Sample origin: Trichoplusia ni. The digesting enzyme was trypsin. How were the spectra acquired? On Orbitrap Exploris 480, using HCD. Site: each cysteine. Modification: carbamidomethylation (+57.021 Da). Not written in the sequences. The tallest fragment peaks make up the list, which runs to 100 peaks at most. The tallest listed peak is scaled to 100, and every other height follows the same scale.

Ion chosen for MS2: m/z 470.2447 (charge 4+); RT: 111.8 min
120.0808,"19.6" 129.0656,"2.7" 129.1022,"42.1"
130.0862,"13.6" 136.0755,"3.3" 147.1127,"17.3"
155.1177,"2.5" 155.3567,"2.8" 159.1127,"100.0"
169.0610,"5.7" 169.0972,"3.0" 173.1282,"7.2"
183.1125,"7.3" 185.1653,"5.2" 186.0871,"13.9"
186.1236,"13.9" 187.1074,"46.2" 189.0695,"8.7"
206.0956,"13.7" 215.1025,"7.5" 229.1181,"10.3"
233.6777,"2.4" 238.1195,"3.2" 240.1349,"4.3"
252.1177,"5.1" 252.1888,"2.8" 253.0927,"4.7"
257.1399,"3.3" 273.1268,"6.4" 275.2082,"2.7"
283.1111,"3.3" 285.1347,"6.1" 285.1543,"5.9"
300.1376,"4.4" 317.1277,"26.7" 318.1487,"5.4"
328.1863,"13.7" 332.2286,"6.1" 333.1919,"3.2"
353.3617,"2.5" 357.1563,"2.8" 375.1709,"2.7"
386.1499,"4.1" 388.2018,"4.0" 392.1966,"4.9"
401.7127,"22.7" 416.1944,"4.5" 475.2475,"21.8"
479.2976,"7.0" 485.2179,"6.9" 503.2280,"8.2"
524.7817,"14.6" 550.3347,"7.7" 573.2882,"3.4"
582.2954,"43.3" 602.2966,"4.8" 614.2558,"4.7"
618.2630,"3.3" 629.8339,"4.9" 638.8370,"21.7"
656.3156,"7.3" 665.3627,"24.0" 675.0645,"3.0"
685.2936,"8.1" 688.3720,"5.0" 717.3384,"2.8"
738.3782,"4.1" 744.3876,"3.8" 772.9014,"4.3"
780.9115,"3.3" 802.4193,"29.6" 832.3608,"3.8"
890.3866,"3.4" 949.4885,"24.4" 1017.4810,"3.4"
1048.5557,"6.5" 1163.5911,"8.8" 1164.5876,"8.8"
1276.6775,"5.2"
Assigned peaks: [(120.08, "imm F"), (129.10, "y1-H2O+"), (130.09, "y1-NH3+"), (147.11, "y1+"), (159.11, "a2+"), (169.10, "b2-H2O+"), (186.09, "GQ internal"), (186.12, "GK internal"), (187.11, "b2+"), (189.07, "MG internal"), (215.10, "DV internal"), (229.12, "LD internal"), (253.09, "HD internal"), (257.14, "FH-CO internal"), (275.21, "y2+"), (285.13, "FH internal"), (285.15, "GQV internal"), (300.14, "b3-H2O+"), (317.13, "MGQ internal"), (318.15, "b3+"), (328.19, "VLD internal"), (332.23, "y3+"), (333.19, "FGK internal"), (357.16, "b4-H2O+"), (375.17, "b4+"), (401.71, "y7++"), (416.19, "VMGQ internal"), (475.25, "y8++"), (479.30, "y4+"), (485.22, "b5-H2O+"), (503.23, "b5+"), (524.78, "y9++"), (550.33, "y5+"), (573.29, "y10-H2O++"), (582.30, "y10++"), (602.30, "b6+"), (629.83, "y11-H2O++"), (638.84, "y11++"), (665.36, "y6+"), (688.37, "y12++"), (780.91, "y14++"), (802.42, "y7+"), (949.49, "y8+"), (1048.56, "y9+"), (1163.59, "y10+"), (1164.59, "y10+ 13C"), (1276.68, "y11+")]
Plausible peptides:
1) SVMGQVLDVFHDAFGKK: 0.99
Theoretical neutral mass: 1876.9506 Da; Mass error: -0.5 ppm; Matched intensity: 82%; Backbone bonds with an ion: 15 of 16; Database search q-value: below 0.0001; Protein match: [histone H3]-lysine(4) N-trimethyltransferase (LOC113503142, A0A7E5WK94); Position in protein: 158-174; Organism: Trichoplusia ni; Observed mass: 1876.950 Da